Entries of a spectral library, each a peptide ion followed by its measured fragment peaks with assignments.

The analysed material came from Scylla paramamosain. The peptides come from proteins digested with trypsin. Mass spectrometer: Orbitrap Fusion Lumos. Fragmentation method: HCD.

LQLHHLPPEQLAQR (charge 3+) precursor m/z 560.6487
110.071 / 100 imm. H
120.081 / 37
127.087 / 32
129.102 / 29
136.076 / 54
159.076 / 21
175.119 / 64 y1
178.305 / 23
199.180 / 14
223.155 / 15 internal-LH-CO
234.124 / 18
235.119 / 25
241.155 / 30
242.150 / 21 b2
251.150 / 28 internal-LH
279.134 / 58
298.176 / 42
370.198 / 19
374.215 / 23 y3
388.209 / 22 internal-LHH
420.232 / 15
421.230 / 19 y7^2
438.246 / 58
469.756 / 30 y8^2
487.298 / 31 y4
492.292 / 17 b4
598.329 / 18 y5-NH3
601.356 / 30 a5
615.356 / 52 y5
624.310 / 14
629.351 / 34 b5
730.384 / 15
742.434 / 32 b6
744.399 / 32 y6
821.378 / 27
830.399 / 18
841.452 / 82 y7
859.427 / 15
880.427 / 23
938.505 / 78 y8
Conf.: very strong